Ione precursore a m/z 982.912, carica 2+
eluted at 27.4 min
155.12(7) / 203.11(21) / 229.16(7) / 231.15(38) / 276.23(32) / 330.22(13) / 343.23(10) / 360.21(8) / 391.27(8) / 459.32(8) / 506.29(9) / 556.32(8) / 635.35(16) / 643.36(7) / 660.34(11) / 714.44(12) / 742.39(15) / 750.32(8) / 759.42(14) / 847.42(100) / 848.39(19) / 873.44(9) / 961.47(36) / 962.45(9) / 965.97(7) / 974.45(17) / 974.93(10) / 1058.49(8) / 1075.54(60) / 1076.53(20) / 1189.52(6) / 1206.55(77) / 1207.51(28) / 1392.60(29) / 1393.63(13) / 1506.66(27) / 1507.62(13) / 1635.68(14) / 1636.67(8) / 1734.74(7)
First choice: VMVENWMNNPDEDDTR
Chance of being right: 0.99
Alternative assignments: none close
Formula: C80H121N23O31S2; Monoisotopic mass: 1963.8040 Da; Share of listed intensity explained: 88%; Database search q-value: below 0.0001; Source protein: Proteinase inhibitor I1 Kazal (Nmar_1015, A9A3H9); Protein positions: 40-55; Neutral mass: 1963.809 Da
Ions assigned:
- a_2+, 203.11
- b_2+, 231.15
- y_2+, 276.23
- b_3+, 330.22
- y_3+, 391.27
- b_4+, 459.32
- y_4+, 506.29
- b_5-NH3+, 556.32
- y_5+, 635.35
- b_6-NH3+, 742.39
- y_6+, 750.32
- b_6+, 759.42
- y_7+, 847.42
- y_7+ M+1, 848.39
- b_7-NH3+, 873.44
- y_8+, 961.47
- y_8+ M+1, 962.45
- y_9-NH3+, 1058.49
- y_9+, 1075.54
- y_9+ M+1, 1076.53
- y_10-NH3+, 1189.52
- y_10+, 1206.55
- y_10+ M+1, 1207.51
- y_11+, 1392.60
- y_11+ M+1, 1393.63
- y_12+, 1506.66
- y_12+ M+1, 1507.62
- y_13+, 1635.68
- y_13+ M+1, 1636.67
- y_14+, 1734.74

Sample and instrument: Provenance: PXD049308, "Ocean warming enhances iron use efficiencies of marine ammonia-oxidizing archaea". The sample was taken from Nitrosopumilus maritimus SCM1. Recorded for this sample: strain: SCM1; material: whole cells; medium: trace metal clean medium with 1 mM ammonia. The protein sample was treated with trypsin for digestion. Spectrometer: Orbitrap Fusion. MS2 resolution: low (0.5 m/z tolerance).